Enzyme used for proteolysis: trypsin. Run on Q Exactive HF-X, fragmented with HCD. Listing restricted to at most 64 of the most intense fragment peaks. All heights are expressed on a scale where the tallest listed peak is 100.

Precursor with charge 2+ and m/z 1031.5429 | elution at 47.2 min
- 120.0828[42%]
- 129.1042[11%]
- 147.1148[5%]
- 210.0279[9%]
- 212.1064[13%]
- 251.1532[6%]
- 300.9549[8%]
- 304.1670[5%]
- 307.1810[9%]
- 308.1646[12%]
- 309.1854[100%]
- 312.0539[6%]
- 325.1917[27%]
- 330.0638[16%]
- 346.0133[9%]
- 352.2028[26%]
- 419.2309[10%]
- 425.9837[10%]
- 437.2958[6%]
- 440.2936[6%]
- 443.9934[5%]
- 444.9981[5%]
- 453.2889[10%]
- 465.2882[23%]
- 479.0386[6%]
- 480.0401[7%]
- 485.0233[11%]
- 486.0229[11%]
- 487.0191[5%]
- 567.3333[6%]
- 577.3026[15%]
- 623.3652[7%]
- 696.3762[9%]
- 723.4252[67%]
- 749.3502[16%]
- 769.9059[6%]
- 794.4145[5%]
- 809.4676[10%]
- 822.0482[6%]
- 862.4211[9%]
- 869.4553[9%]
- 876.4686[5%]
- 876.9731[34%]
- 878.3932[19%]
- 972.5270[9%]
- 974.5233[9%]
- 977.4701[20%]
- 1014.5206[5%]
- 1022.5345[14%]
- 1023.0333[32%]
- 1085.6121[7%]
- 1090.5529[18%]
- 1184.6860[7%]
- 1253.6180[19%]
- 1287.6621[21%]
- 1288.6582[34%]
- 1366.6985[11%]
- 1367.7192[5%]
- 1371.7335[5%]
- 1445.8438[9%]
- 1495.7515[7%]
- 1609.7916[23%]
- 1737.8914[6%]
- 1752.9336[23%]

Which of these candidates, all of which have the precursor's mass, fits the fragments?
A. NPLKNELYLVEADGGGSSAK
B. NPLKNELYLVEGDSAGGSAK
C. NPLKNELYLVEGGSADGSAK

B, i.e. NPLKNELYLVEGDSAGGSAK. The b and y ions that match come to 20 for A, 22 for B and 20 for C.

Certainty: firm
Matched peaks:
mz,ion
1023.0333,prec-NH3++
325.1917,b3+
1609.7916,y16+
977.4701,y11+
878.3932,y10+
1253.6180,y13+
1090.5529,y12+
749.3502,y9+
577.3026,y7+
1022.5345,prec-H2O++
212.1064,b2+
308.1646,b3-NH3+
129.1042,y1-H2O+
1366.6985,y14+
809.4676,b7+
419.2309,y5+
453.2889,b4+
869.4553,y17++
974.5233,y19++
307.1810,b3-H2O+
972.5270,b8+
696.3762,b6+
1085.6121,b9+
1184.6860,b10+
1495.7515,y15+
567.3333,b5+
1737.8914,y17+
147.1148,y1+